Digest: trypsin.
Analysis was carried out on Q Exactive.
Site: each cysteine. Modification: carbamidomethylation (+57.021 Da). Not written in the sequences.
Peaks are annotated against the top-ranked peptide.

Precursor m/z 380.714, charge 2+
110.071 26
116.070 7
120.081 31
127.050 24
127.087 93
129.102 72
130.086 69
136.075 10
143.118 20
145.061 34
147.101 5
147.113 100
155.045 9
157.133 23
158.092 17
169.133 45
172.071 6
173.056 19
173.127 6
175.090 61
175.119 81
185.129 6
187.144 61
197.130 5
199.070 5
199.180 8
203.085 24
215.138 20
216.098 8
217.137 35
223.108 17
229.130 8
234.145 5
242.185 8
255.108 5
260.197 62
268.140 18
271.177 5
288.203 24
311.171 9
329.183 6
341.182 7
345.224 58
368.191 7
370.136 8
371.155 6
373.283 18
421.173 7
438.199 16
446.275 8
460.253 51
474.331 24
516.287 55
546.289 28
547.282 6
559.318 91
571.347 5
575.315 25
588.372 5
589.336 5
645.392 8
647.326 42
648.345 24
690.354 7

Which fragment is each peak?
147.113 (y1), 260.197 (y2), 373.283 (y3), 474.331 (y4), 588.372 (y5), 645.392 (y6), 173.056 (b2), 129.102 (y1-H2O), 130.086 (y1-NH3), 242.185 (y2-H2O), 571.347 (y5-NH3), 155.045 (b2-H2O), 370.136 (b4-H2O), 145.061 (a2), 311.171 (internal NTL-H2O), 329.183 (internal NTL)

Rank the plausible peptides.
DGNTLLK
Conf.: 0.99

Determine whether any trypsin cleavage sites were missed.
The peptide contains none.

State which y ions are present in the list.
y1, y2, y3, y4, y5 and y6.

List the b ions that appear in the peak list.
b2.

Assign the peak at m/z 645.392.
At m/z 645.392: y6, corresponding to the last 6 residues (GNTLLK), charge 1+.